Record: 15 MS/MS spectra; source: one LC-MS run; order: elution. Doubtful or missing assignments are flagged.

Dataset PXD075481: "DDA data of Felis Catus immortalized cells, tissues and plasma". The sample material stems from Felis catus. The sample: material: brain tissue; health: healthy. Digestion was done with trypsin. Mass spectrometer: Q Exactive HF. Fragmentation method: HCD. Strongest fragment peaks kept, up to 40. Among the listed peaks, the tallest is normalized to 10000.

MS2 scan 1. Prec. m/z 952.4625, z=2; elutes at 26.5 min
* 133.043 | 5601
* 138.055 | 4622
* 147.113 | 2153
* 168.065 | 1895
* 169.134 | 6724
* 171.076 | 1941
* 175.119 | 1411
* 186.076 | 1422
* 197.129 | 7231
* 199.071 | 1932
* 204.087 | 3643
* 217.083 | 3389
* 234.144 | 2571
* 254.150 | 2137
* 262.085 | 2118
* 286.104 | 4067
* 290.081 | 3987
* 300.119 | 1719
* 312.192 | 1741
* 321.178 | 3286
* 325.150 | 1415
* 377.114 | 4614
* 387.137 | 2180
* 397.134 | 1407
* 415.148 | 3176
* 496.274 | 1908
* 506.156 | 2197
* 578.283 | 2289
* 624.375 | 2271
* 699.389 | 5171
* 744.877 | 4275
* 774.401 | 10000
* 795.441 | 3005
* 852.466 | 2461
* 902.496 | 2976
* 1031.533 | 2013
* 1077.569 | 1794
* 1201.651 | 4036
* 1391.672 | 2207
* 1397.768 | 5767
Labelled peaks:
mz,ion
133.043,imm C(cam)
147.113,y1
169.134,internal PV-28
197.129,internal PV
199.071,b2-18
217.083,b2
234.144,y2
254.150,internal PVG
262.085,internal C(+57.02)E-28
290.081,internal C(+57.02)E
321.178,y3
377.114,b3
387.137,internal C(+57.02)EP
496.274,internal PVGLE
506.156,b4
578.283,y5
624.375,internal PVGLEK
699.389,y13^2+
774.401,y7
902.496,y8
1031.533,y9
1201.651,y11
1397.768,y13
Best match: TDC(+57.02)EPVGLEKPVEQSSK via the M+1 peak
Chance of being right: 99%
Chemical formula: C79H131N21O31S | Neutral mass: 1902.910 Da (M+1 peak)

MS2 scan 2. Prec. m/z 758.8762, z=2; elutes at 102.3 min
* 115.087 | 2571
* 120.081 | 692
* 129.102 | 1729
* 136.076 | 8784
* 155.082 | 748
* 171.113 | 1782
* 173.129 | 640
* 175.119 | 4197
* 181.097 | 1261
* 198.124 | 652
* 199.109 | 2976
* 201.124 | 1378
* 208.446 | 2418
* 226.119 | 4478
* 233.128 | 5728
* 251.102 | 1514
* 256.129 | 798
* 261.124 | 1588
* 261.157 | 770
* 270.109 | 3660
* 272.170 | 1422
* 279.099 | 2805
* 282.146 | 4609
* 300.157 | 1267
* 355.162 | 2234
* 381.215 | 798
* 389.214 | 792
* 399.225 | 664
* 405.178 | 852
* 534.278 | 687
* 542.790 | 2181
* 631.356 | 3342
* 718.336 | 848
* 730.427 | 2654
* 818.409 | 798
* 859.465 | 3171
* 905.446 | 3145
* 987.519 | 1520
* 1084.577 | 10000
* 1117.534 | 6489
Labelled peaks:
mz,ion
136.076,imm Y
171.113,a2
175.119,y1
181.097,b2-18
199.109,b2
226.119,internal AGP
256.129,internal GPT
282.146,b3-18
300.157,b3
381.215,b4-18
399.225,b4
405.178,internal SPGY
818.409,y8
905.446,y9
1117.534,y11
Best match: TPTVPDSPGYAGPTR via the M+1 peak
Chance of being right: 90%
Chemical formula: C66H102N18O23 | Protein: IMD domain-containing protein (AJM1, A0ABI7WCX3) | Neutral mass: 1515.738 Da (M+1 peak)

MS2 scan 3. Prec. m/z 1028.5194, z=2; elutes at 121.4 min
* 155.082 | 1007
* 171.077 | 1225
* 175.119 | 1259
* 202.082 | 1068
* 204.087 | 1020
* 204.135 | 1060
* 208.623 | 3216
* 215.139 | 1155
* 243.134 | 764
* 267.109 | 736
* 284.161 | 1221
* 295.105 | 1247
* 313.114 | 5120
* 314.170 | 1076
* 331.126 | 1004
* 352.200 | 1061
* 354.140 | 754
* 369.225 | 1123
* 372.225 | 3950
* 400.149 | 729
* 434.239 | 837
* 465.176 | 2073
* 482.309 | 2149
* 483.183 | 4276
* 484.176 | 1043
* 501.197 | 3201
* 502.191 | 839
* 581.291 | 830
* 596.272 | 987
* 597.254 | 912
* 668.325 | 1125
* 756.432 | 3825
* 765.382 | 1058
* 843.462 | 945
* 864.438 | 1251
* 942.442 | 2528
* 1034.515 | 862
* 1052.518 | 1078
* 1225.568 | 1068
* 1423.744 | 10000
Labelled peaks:
mz,ion
155.082,internal PG
202.082,internal SN
204.135,y2
215.139,internal TI
243.134,internal LE
284.161,internal SPV
313.114,b3-18
331.126,b3
372.225,y4
400.149,b4-18
501.197,b5-18
581.291,internal PGPSLE
756.432,y8
843.462,y9
1423.744,y15
Best match: ESNSTIPGPSLESPVSTPAGK via the M+1 peak
Chance of being right: 90%
Chemical formula: C87H143N23O34 | Protein: CN hydrolase domain-containing protein (NIT1, A0ABI7YAU8) | Neutral mass: 2055.024 Da (M+1 peak)

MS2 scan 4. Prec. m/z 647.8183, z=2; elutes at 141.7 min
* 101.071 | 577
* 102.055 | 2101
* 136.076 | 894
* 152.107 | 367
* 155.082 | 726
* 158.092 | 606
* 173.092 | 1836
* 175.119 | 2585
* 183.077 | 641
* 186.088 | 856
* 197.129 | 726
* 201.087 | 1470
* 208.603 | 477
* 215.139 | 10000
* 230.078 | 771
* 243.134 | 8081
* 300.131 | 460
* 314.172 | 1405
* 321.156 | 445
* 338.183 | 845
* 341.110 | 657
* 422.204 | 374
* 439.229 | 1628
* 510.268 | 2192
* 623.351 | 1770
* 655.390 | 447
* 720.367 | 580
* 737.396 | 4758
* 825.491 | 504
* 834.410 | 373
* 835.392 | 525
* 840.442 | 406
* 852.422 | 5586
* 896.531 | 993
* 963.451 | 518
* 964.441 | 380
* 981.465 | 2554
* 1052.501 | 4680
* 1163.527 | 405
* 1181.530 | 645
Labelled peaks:
mz,ion
102.055,imm E
136.076,imm Y
155.082,internal AT-18
158.092,y1-17
173.092,internal AT
175.119,y1
183.077,internal EA-18
201.087,internal EA
215.139,a2
230.078,internal N(+0.98)N
243.134,b2
314.172,b3
321.156,y2-17
338.183,y2
422.204,y3-17
439.229,y3
510.268,y4
623.351,y5
720.367,y6-17
737.396,y6
834.410,y7-18
835.392,y7-17
852.422,y7
963.451,y8-18
964.441,y8-17
981.465,y8
1052.501,y9
1163.527,y10-18
Best match: LEAEN(+0.98)NLATYR
Chance of being right: 98%
Chemical formula: C55H87N15O21 | Protein: Glial fibrillary acidic protein (GFAP, A0ABI7WV05) | Neutral mass: 1293.622 Da

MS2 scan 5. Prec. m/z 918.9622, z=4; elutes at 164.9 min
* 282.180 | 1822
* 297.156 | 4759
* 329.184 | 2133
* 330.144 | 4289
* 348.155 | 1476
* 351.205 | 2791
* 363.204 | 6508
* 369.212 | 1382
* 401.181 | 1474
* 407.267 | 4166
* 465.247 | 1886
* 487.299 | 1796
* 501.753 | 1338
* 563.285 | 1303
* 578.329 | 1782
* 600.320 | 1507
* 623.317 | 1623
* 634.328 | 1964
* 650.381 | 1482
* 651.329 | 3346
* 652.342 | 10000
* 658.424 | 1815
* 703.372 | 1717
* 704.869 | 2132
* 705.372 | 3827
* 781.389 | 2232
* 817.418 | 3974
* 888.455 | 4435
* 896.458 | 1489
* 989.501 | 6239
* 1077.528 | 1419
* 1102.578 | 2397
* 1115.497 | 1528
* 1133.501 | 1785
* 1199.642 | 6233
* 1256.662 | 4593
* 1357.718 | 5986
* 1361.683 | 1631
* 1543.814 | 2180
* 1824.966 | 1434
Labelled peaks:
mz,ion
282.180,internal PAL
297.156,internal APQ
330.144,internal PYS-18
348.155,internal PYS
363.204,internal PPPA
369.212,internal PALS
465.247,internal PQAPA
487.299,y4
578.329,internal PQAPAL
600.320,y11^2+
623.317,internal PPPAPY
703.372,y6
817.418,y7
888.455,y8
989.501,y9
1102.578,y10
1115.497,b12-18
1133.501,b12
1199.642,y11
1256.662,y12
1357.718,y13
1543.814,y15
1824.966,y18
Best match: TSASSYSSPPPAPYSAPQAPALSVTGPITANSEQIAR via the M+1 peak
Chance of being right: 85%
Competing matches: TSASSYSSPPPAPYSAPQ(+0.98)APALSVTGPITANSEQIAR, 5%
Chemical formula: C160H251N43O56 | Protein: Target of myb1 like 2 membrane trafficking protein (TOM1L2, A0ABI8AER0) | Neutral mass: 3671.820 Da (M+1 peak)

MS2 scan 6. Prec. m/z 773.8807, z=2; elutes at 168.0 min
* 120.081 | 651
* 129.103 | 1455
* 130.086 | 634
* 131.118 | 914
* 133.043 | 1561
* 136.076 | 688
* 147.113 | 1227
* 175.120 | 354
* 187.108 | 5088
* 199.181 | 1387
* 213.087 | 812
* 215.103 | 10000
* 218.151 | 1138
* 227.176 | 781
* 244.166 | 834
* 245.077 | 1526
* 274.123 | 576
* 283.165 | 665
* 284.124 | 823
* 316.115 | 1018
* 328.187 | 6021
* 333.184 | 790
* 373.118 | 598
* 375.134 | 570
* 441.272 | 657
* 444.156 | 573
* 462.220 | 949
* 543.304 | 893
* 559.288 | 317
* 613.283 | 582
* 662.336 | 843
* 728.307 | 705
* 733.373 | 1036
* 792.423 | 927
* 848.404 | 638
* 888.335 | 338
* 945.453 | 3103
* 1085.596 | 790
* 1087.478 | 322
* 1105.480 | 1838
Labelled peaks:
mz,ion
129.103,y1-18
130.086,y1-17
133.043,imm C(cam)
147.113,y1
187.108,a2
199.181,internal LI-28
213.087,internal PD
215.103,b2
218.151,y2
227.176,internal LI
245.077,internal ED
274.123,internal IC(+57.02)
284.124,internal PDA
316.115,internal EDA
328.187,b3
373.118,internal C(+57.02)PD
441.272,b4
444.156,internal C(+57.02)PDA
462.220,y4
613.283,internal PDASLE
662.336,y6
733.373,y7
848.404,y8
945.453,y9
1087.478,y10-18
1105.480,y10
Best match: DVLIC(+57.02)PDASLEDAK via the M+1 peak
Chance of being right: 99%
Chemical formula: C65H108N16O25S | Protein: DJ-1/PfpI domain-containing protein (PARK7, A0ABI7ZWL6) | Neutral mass: 1545.747 Da (M+1 peak)

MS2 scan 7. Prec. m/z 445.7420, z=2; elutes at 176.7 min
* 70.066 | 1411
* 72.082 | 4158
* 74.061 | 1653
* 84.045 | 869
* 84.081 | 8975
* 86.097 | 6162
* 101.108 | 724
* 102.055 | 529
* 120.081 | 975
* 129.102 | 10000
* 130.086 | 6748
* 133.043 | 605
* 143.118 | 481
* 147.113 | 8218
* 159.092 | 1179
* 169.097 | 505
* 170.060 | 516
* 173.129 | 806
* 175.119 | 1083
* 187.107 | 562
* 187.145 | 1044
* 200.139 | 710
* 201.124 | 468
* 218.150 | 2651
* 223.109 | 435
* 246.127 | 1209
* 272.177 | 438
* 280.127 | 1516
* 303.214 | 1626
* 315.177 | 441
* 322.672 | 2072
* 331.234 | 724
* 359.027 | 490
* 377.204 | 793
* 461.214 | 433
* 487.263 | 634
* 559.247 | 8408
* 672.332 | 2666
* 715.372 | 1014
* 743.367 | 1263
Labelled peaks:
mz,ion
74.061,a1
84.045,imm E-18
84.081,imm K-17
86.097,imm L/I
101.108,imm K
102.055,imm E
129.102,y1-18
130.086,y1-17
147.113,y1
200.139,y2-18
201.124,y2-17
218.150,y2
280.127,b5^2+
315.177,b3
331.234,y3
559.247,b5
672.332,b6
715.372,a7
743.367,b7
Best match: TGREDIAK via the M+1 peak
Chance of being right: 95%
Chemical formula: C36H64N12O14 | Protein: Aconitate hydratase, mitochondrial (ACO2, A0ABI8ADN6) | Neutral mass: 889.469 Da (M+1 peak)

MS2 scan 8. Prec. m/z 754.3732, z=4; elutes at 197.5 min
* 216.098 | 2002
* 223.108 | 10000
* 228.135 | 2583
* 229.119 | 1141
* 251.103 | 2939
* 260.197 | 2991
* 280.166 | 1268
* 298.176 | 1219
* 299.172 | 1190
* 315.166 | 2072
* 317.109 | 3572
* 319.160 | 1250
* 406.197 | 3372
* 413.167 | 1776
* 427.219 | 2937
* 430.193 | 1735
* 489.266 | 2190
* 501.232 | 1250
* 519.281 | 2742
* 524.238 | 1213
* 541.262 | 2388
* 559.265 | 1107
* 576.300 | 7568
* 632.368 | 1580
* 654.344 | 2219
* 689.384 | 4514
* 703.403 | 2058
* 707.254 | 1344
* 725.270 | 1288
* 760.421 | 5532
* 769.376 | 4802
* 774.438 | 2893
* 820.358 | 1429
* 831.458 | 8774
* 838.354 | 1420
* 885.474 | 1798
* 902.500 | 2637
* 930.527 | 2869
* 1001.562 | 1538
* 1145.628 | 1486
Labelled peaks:
mz,ion
216.098,internal SQ
223.108,a2
228.135,internal NL
229.119,internal LD
251.103,b2
260.197,y2
280.166,internal PSL-18
298.176,internal PSL
299.172,internal QVA
315.166,internal SQV
317.109,internal SND
427.219,internal PSLE
430.193,internal ISND
489.266,y4
541.262,internal PSLEN
576.300,y5
654.344,internal PSLENL
689.384,y6
725.270,b8-18
760.421,y7
831.458,y8
838.354,b9-18
930.527,y9
1145.628,y11
Best match: SYSSSSGSLMPSLENLDLSQVAAISNDLK via the M+1 peak
Chance of being right: 70%
Competing matches: SYSSSSGSLMPSLEN(+0.98)LDLSQVAAISNDLK, 20%
Protein: Neurofilament light polypeptide (NEFL, A0ABI7YWN3) | Neutral mass: 3013.464 Da (M+1 peak)

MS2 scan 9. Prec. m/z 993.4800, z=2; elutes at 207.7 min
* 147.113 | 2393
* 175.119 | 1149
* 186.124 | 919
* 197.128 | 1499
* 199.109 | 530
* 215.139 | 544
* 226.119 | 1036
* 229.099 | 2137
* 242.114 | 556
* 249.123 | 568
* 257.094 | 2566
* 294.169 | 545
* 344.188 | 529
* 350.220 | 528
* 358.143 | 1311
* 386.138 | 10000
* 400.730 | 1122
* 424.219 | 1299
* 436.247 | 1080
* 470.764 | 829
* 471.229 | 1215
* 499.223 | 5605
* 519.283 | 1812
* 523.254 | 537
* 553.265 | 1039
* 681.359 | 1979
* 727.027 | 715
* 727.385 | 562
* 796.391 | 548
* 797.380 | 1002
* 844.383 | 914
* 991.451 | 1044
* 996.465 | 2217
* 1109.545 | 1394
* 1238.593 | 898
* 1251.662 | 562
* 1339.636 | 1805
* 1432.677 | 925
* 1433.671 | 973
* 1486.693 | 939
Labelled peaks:
mz,ion
147.113,y1
424.219,y3
470.764,b9-18^2+
553.265,y4
1432.677,b13
1433.671,b13 iso1
Best match: KAKMAIVESDTEEENYK via the M+1 peak
Chance of being right: 50%
Competing matches: PGAPSSPRDMIRDEGSSAR, 15%
Neutral mass: 1984.945 Da (M+1 peak)

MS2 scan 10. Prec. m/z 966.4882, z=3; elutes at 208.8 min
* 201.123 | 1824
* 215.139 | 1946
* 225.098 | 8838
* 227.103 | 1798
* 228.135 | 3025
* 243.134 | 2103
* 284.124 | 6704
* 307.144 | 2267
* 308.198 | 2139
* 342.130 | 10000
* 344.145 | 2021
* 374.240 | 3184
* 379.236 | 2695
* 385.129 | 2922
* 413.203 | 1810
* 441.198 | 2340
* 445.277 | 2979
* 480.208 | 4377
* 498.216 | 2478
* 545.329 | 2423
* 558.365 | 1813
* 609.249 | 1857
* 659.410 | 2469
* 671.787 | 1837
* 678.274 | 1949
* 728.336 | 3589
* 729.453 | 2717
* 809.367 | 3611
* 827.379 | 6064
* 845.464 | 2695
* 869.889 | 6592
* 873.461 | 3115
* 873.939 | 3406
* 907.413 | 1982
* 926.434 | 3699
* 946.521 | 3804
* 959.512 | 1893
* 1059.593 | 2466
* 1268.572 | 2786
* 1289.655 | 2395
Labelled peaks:
mz,ion
227.103,b2
342.130,internal PED
344.145,internal EDV
374.240,y3
441.198,internal PEDV
445.277,y4
480.208,b5-18
498.216,b5
558.365,y5
609.249,b6-18
659.410,y6
809.367,b8-18
827.379,b8
946.521,y9
1289.655,y12
Best match: EPVGDESIPEDVLNLDDLTADTLANLK via the M+1 peak
Chance of being right: 80%
Competing matches: EPVGDESIPEDVLN(+0.98)LDDLTADTLANLK, 10%
Protein: serine--tRNA ligase (SARS1, A0ABI7ZLF4) | Neutral mass: 2896.443 Da (M+1 peak)

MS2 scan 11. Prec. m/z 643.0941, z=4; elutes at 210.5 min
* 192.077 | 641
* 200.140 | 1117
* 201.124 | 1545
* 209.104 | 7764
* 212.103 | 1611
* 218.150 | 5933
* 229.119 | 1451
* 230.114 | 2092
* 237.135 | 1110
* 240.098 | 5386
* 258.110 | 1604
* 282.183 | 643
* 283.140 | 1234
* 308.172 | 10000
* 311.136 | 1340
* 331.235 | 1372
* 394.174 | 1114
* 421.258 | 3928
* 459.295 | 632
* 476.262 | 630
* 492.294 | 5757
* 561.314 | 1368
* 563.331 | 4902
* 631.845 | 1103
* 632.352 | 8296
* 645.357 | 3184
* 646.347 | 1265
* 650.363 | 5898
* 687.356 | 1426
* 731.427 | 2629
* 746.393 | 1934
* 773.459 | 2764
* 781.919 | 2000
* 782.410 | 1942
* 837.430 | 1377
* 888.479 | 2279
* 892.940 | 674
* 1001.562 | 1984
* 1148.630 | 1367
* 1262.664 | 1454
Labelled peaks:
mz,ion
200.140,y2-18
201.124,y2-17
209.104,b2
212.103,internal TQ-18
218.150,y2
229.119,internal VE
230.114,internal TQ
237.135,internal HV
240.098,internal EQ-18
258.110,internal EQ
308.172,b3
331.235,y3
421.258,b4
459.295,y4
492.294,b5
563.331,b6
631.845,y11^2+
632.352,b7-18
645.357,y6
650.363,b7
687.356,y12-17^2+
731.427,b8-18
746.393,y13^2+
773.459,y7
781.919,y14^2+
837.430,y15-17^2+
888.479,y8
1001.562,y9
1148.630,y10
1262.664,y11
Best match: AHVLAASVEQATQNFLDKGEQIAK via the M+1 peak
Chance of being right: 95%
Chemical formula: C112H182N32O37 | Protein: Catenin alpha-2 (SUPT3H, A0ABI7VZ15) | Neutral mass: 2568.347 Da (M+1 peak)

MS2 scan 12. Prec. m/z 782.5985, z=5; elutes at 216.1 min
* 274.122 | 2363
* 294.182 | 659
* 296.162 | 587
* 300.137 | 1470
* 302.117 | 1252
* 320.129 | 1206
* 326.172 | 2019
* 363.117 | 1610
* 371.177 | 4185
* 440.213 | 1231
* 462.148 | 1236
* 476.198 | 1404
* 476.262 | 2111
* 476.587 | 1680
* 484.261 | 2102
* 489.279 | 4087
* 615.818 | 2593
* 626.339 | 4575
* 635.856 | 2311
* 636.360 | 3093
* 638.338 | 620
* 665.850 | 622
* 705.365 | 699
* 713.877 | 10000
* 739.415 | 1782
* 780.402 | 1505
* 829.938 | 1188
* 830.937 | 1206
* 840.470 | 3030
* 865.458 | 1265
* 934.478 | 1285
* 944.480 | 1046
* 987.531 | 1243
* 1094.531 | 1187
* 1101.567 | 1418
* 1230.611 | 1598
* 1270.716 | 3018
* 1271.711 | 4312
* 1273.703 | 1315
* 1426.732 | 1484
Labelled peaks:
mz,ion
296.162,internal PPT
302.117,b3-18
320.129,b3
326.172,internal PVE
440.213,internal PVEN
462.148,b4-18
476.262,y13^3+
489.279,y5
615.818,y11^2+
626.339,y6
705.365,y13-17^2+
713.877,y13^2+
739.415,y7
840.470,y8
987.531,y9
1101.567,y10
1230.611,y11
1426.732,y13
Best match: SMTC(+57.02)PPTGLTEDILTHIGNVASSVPVENFTIHGGLSR via the M+1 peak
Chance of being right: 80%
Competing matches: SMTC(+57.02)PPTGLTEDILTHIGN(+0.98)VASSVPVENFTIHGGLSR, 10%
Protein: 2-oxoglutarate dehydrogenase complex component E1 (OGDH, A0ABI7XWC9) | Neutral mass: 3907.956 Da (M+1 peak)

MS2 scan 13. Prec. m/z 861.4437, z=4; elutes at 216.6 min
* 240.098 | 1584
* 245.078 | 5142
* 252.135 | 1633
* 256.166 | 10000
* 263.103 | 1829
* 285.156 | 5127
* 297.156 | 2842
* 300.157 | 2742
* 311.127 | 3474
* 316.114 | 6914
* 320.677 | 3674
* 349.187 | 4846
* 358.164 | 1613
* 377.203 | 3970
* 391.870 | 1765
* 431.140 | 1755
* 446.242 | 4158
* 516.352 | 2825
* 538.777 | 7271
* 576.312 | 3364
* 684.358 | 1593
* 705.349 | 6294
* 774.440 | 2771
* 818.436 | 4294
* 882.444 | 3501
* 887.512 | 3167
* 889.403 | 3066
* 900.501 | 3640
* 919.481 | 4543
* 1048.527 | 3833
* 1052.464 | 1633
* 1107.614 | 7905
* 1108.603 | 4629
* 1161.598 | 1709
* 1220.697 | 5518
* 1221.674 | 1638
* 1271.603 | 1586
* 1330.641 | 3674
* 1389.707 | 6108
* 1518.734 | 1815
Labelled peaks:
mz,ion
256.166,b3
300.157,internal ALD
316.114,internal DEA
349.187,y3
576.312,y5
684.358,b7
705.349,y6
818.436,y7
919.481,y8
1048.527,y9
1161.598,y10
1330.641,y23^2+
1389.707,y12
1518.734,y13
Best match: ALALDEAVSQSAQFHDKIEPMLETLENLSSR
Chance of being right: 90%
Chemical formula: C148H240N40O52S | Neutral mass: 3441.746 Da

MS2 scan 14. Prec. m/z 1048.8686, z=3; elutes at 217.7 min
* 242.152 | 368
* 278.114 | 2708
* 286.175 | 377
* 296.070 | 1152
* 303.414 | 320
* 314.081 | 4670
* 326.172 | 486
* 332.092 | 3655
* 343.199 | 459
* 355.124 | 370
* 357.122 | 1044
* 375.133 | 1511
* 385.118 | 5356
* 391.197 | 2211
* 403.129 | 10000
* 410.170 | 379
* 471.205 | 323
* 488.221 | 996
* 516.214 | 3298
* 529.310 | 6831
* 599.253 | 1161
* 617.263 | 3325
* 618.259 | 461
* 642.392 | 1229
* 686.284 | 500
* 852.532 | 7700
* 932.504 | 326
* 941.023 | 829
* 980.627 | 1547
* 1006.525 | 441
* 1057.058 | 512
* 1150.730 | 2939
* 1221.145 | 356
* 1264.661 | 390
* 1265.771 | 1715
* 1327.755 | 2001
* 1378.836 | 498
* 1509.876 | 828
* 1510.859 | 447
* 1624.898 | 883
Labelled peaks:
mz,ion
242.152,internal LQ
286.175,internal TAI
314.081,b3-18
332.092,b3
343.199,internal LQT
375.133,a4
385.118,b4-18
403.129,b4
516.214,b5
529.310,y5
599.253,b6-18
617.263,b6
642.392,y6
686.284,b7-18
852.532,y8
932.504,y17-17^2+
941.023,y17^2+
980.627,y9
1006.525,y18^2+
1057.058,y19^2+
1150.730,y11
1221.145,y22^2+
1264.661,y23^2+
1265.771,y12
1378.836,y13
1509.876,y14
1624.898,y15
Best match: C(+39.99)STAITSSLQTMQQDMIDGLKPLLPASVR
Chance of being right: 70%
Neutral mass: 3143.584 Da

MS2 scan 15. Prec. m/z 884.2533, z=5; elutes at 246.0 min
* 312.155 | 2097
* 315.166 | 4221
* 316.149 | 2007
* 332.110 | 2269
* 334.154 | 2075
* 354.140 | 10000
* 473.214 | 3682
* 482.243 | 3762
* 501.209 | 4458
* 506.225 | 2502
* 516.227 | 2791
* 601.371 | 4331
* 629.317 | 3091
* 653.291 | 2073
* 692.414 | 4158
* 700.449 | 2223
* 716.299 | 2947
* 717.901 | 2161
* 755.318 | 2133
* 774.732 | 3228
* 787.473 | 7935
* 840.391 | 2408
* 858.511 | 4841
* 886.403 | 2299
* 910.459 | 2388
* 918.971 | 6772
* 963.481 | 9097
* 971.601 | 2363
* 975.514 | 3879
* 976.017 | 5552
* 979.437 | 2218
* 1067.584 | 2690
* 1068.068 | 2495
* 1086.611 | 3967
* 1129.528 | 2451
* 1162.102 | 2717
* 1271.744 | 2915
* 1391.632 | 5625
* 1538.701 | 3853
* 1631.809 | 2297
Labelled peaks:
mz,ion
315.166,b3
482.243,y8^2+
963.481,y8
1162.102,y20^2+
Best match: NSLYQYFLSYLQSLLLFPPQQ(+0.98)LKPPAELC(+57.02)PEDINTFK via the M+1 peak
Chance of being right: 10%
Competing matches: NSLYQYFLSYLQSLLLFPPQ(+0.98)QLKPPAELC(+57.02)PEDINTFK via the M+1 peak, 10%; NSLYQYFLSYLQSLLLFPPQQLKPPAELC(+57.02)PEDINTFK via the M+2 peak, 5%
Neutral mass: 4416.230 Da (M+1 peak)